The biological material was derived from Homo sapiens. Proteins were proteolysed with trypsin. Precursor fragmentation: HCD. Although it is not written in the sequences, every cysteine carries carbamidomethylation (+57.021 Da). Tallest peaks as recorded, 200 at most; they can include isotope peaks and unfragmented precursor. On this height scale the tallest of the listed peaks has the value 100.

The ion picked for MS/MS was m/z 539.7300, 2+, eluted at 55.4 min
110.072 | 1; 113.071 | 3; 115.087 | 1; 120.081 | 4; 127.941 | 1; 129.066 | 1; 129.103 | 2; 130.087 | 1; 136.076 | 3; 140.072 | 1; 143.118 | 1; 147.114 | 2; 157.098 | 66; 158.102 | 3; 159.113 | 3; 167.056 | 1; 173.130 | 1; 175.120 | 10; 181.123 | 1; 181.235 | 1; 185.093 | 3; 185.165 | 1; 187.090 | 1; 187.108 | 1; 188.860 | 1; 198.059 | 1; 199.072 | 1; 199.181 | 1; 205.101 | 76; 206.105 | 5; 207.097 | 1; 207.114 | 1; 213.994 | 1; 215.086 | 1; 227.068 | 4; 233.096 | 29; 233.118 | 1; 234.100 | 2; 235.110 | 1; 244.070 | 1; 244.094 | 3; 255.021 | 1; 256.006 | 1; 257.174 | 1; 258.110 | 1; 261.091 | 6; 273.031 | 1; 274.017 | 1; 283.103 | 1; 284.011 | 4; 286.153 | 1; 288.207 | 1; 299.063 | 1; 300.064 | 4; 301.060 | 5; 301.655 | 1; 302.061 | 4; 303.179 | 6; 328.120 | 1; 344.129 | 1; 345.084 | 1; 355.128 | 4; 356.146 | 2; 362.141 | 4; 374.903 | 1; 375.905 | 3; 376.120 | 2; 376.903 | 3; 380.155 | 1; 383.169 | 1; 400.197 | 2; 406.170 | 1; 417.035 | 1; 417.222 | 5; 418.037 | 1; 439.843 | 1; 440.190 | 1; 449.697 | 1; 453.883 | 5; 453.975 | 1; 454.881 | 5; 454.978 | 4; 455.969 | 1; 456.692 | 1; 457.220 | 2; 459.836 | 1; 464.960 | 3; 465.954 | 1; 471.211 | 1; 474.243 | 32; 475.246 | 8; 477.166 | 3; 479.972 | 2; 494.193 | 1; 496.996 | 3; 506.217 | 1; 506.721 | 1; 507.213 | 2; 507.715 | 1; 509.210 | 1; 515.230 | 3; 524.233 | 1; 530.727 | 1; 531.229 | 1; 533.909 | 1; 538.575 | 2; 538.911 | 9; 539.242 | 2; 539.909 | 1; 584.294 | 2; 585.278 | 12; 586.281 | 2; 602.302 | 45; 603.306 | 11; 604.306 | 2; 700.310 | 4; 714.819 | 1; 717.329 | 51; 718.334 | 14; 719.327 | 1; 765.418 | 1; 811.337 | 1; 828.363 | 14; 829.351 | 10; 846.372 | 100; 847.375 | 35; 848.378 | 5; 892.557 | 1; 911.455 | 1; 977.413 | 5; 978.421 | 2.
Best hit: TMEN[+0.9840]QGNQR, 0.90
Modifications: deamidation on N4
Calculated mass: 1077.4509 Da
Precursor mass error: -5.1 ppm
Neutral mass: 1077.445 Da
What each peak is:
  846.372 y7
  205.101 a2
  717.329 y6
  602.302 y5
  847.375 y7 iso1
  474.243 y4
  233.096 b2
  828.363 y7-H2O
  718.334 y6 iso1
  585.278 y5-NH3
  603.306 y5 iso1
  829.351 y7-NH3
  175.120 y1
  475.246 y4 iso1
  303.179 y2
  261.091 internal-ME
  206.105 a2 iso1
  848.378 y7 iso2
  417.222 y3
  977.413 y8
  362.141 b3
  700.310 y6-NH3
  244.094 internal-N[+0.9840]Q
  477.166 b4
  457.220 y4-NH3
  234.100 b2 iso1
  400.197 y3-NH3
  586.281 y5-NH3 iso1
  376.120 internal-MEN[+0.9840]
  604.306 y5 iso2
  978.421 y8 iso1
  286.153 y2-NH3
  530.727 precursor-H2O++
  344.129 b3-H2O
  215.086 b2-H2O
  301.655 y5++
  531.229 precursor-H2O++ iso1